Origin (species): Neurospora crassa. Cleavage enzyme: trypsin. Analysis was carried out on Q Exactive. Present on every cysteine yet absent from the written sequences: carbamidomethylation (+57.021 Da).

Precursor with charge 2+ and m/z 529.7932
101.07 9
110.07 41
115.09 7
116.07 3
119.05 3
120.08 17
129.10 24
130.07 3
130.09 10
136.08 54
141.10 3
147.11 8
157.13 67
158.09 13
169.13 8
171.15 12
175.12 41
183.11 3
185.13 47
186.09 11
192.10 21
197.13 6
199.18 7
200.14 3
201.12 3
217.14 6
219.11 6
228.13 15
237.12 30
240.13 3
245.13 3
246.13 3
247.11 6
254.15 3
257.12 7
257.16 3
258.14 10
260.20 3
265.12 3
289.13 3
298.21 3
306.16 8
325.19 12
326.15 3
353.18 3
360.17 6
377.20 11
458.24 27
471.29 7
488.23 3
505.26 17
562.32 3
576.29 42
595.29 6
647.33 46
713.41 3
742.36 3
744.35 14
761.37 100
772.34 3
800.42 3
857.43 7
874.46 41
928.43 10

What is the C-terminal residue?
Arginine, written R.

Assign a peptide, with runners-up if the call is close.
ALINAAQAMR
Confidence in the match: high
Close rivals: none

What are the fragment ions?
101.07 (immonium Q), 157.13 (a2), 158.09 (y1-NH3), 175.12 (y1), 185.13 (b2), 186.09 (int. NA), 200.14 (int. IN-CO), 228.13 (int. IN), 257.12 (int. NAA), 289.13 (y2-NH3), 298.21 (b3), 306.16 (y2), 360.17 (y3-NH3), 377.20 (y3), 488.23 (y4-NH3), 505.26 (y4), 576.29 (y5), 647.33 (y6), 744.35 (y7-NH3), 761.37 (y7), 857.43 (y8-NH3), 874.46 (y8)

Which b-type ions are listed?
b2 and b3.

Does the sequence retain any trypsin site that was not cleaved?
No.